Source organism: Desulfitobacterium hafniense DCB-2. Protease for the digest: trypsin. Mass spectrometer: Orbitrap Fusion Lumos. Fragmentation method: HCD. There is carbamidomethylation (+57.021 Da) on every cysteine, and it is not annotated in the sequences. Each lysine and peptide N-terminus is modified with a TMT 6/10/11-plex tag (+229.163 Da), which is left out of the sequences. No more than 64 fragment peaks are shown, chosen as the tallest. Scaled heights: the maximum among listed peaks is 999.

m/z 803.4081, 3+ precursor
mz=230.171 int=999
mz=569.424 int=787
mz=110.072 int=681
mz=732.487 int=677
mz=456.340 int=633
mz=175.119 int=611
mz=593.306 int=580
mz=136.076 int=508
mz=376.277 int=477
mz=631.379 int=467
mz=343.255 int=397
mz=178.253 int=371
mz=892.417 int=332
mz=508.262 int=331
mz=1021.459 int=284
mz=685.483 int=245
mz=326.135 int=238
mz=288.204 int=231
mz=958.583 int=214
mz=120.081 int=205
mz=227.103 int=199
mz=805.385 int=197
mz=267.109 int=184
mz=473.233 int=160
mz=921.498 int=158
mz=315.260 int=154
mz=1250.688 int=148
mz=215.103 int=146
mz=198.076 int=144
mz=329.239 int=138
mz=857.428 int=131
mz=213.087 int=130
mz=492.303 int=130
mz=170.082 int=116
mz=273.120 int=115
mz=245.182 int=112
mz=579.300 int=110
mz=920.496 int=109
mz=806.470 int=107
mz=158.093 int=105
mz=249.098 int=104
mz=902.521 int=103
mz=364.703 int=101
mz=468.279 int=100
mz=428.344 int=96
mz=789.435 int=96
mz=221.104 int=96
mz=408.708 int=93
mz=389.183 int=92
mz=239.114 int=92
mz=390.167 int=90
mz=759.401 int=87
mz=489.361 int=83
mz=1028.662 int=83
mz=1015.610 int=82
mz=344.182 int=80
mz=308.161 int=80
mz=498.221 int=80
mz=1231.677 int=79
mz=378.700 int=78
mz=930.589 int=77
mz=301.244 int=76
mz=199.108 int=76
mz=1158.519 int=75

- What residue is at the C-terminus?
  Arginine, symbol R.

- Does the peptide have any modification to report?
  No.

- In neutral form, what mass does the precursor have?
  It comes to 2407.202 Da, via (m/z − 1.00728) × 3.

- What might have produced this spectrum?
  LLIYPEYEHESPDGFVDR, confident

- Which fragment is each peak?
  y_1 175.119 | y_5 593.306 | y_7 805.385 | y_8 892.417 | y_9 1021.459 | y_10 1158.519 | b_1 343.255 | b_2 456.340 | b_3 569.424 | b_4 732.487 | b_6 958.583 | b_8 1250.688 | y_1-NH3 158.093 | y_2-NH3 273.120 | a_1 315.260 | a_2 428.344 | a_6 930.589 | int(PE-CO) 199.108 | int(PD) 213.087 | int(VD) 215.103 | int(PE) 227.103 | int(EH-CO) 239.114 | int(EH-H2O) 249.098 | int(EH) 267.109 | int(YPE) 390.167 | H immonium 110.072 | F immonium 120.081 | Y immonium 136.076 | intact tag 230.171

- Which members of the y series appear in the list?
  y1, y5, y7, y8, y9 and y10.

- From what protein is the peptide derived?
  Acetyl xylan esterase (Dhaf_0284, B8G0T3), residues 306 to 323.

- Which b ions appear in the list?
  b1, b2, b3, b4, b6 and b8.

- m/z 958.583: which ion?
  The peak at m/z 958.583 comes from b_6, that is, the first 6 residues (LLIYPE), charge 1+.